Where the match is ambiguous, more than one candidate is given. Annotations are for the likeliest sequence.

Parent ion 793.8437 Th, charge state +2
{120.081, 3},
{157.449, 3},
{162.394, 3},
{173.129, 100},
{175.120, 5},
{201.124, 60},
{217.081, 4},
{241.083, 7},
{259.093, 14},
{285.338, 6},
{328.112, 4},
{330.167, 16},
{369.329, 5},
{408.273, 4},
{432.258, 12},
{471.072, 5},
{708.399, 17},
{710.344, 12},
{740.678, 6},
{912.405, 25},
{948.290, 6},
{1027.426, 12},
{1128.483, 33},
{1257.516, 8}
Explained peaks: 173.129 is a2; 201.124 is b2; 1128.483 is y9; 912.405 is y7; 330.167 is b3; 259.093 is int EE; 1027.426 is y8; 432.258 is y3; 710.344 is y5; 1257.516 is y10; 241.083 is int EE-H2O; 217.081 is int TD
Assignment: SLEETDSDYDREK
Probability correct: 99%
Formula: C64H99N17O30
Theoretical neutral mass: 1585.6744 Da
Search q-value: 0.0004
Species: Synechococcus sp.
Observed mass: 1585.673 Da
Order not fixed by the main ion series: S1-L2, S7-D8, Y9-D10, R11-K13

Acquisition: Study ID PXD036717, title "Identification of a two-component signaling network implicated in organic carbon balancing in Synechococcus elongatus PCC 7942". Material from Synechococcus elongatus PCC 7942 = FACHB-805 was analysed. Digestion of the proteins employed trypsin. Spectra from Q Exactive. Peaks come from MaxQuant's processed lists, in which most multiply charged fragments are given as 1+.